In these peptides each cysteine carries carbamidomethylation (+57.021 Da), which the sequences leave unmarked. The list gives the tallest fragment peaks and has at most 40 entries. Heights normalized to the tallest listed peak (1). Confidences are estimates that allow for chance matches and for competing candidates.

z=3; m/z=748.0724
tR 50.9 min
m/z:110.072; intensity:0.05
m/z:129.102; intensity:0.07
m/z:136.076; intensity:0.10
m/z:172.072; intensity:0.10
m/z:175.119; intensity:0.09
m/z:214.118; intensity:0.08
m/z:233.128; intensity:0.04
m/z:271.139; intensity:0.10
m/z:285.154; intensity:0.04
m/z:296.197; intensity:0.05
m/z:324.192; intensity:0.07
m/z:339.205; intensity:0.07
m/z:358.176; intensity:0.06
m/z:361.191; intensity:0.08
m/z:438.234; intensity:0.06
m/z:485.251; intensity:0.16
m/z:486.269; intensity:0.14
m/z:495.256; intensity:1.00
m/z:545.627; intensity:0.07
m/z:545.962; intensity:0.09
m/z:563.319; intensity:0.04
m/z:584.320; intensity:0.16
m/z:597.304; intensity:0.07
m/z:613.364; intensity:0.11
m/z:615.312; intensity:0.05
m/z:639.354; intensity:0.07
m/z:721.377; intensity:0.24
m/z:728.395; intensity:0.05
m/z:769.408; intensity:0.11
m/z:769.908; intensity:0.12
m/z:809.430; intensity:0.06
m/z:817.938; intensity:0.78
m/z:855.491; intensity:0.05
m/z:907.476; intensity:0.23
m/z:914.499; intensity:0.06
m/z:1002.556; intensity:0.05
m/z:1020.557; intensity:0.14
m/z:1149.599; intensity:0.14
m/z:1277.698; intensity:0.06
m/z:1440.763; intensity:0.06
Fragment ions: {"175.119": "y1", "485.251": "y3", "584.320": "y4", "721.377": "y5", "361.191": "y5²⁺", "907.476": "y7", "1020.557": "y8", "1149.599": "y9", "1277.698": "y10", "639.354": "y10²⁺", "1440.763": "y11", "769.408": "y12²⁺", "817.938": "y13²⁺", "324.192": "b3", "438.234": "b4", "495.256": "b5", "1002.556": "y8-H2O", "809.430": "y13-NH3²⁺", "296.197": "a3", "172.072": "int(NG)", "214.118": "int(VN)", "271.139": "int(VNG)", "285.154": "int(NGL)", "358.176": "int(PPY)", "486.269": "int(PPYK)", "615.312": "int(PPYKE)", "728.395": "int(PPYKEI)", "110.072": "imm H", "136.076": "imm Y", "769.908": "y12²⁺ M+1"}
Assignment: [Gln->pyro-Glu]-QLVNGLPPYKEISVHVFYR
Estimated probability: 99%
Modified residues: cyclisation to pyroglutamate on the N-terminus | Calculated mass: 2241.1946 Da | Error: +0.3 ppm | Backbone bonds with an ion: 14 of 18 | Measured neutral mass: 2241.195 Da

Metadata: This one is from Homo sapiens. Digestion: trypsin. Fragmentation: HCD.